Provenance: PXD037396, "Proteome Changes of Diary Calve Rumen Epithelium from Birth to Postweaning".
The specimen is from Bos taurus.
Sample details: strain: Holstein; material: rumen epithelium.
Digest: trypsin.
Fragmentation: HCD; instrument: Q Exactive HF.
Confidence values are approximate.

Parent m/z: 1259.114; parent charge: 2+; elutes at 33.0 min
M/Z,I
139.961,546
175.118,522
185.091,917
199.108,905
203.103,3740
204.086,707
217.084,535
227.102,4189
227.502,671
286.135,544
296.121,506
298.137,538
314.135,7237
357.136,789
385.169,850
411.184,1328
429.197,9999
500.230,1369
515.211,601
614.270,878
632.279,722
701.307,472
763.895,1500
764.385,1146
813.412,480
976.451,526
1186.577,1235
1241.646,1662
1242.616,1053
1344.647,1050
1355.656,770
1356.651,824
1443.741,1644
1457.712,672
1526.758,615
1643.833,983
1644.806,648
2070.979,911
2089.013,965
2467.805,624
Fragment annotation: [(203.103, "y2"), (429.197, "y4"), (500.230, "y5"), (632.279, "b7"), (976.451, "b10"), (1186.577, "b12"), (1344.647, "b14"), (1443.741, "b15"), (1643.833, "b17"), (2089.013, "b22"), (185.091, "y2-H2O"), (314.135, "y3-H2O"), (411.184, "y4-H2O"), (614.270, "b7-H2O"), (701.307, "b8-H2O"), (1526.758, "b16-H2O"), (763.895, "b16-H2O 2+"), (764.385, "b16-NH3 2+"), (813.412, "b17-H2O 2+"), (2070.979, "b22-H2O"), (199.108, "int PE-CO"), (227.102, "int PE"), (298.137, "int APE"), (385.169, "int SAPE")]
Matches: {"VSDSATASEKPISAVTVTDASAPESP": "90%"}
Modified residues: none
Molecular formula: C105H173N27O44
Monoisotopic mass: 2516.2130 Da
Bonds covered: 9 of 25
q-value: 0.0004
From protein: Golgi reassembly stacking protein 2 (GORASP2, A0A3Q1MS08)
Location: 459-484
Organism: Bos taurus
Order not shown by the fragments: V1-A7, S8-K10, P11-I12, S13-A14, T16-V17, T18-S21, P23-E24, S25-P26